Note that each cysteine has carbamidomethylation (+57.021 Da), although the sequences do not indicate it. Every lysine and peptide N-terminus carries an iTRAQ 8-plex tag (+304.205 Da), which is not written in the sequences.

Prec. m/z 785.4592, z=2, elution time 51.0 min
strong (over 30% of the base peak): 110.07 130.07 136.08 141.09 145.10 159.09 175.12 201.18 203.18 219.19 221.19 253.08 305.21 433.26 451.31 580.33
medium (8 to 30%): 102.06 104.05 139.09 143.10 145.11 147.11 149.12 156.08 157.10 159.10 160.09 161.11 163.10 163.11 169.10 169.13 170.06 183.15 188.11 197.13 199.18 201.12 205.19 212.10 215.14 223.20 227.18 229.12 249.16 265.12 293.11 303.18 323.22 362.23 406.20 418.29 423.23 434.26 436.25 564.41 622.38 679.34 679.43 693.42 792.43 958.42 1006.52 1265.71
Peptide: MQDLVDKL, 55%
Measured neutral mass: 1568.904 Da
Assigned peaks: 104.05 Imm-M; 436.25 b1; 564.41 y2; 679.34 b3; 679.43 y3; 792.43 b4; 1006.52 b6

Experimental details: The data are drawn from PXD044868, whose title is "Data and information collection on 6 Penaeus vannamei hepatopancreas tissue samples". Organism(s): Penaeus vannamei. Experimental condition: material: hepatopancreas; treatment: white spot syndrome virus infection; time: 12 h post infection. The digesting enzyme was trypsin. The instrument in this experiment was Q Exactive HF.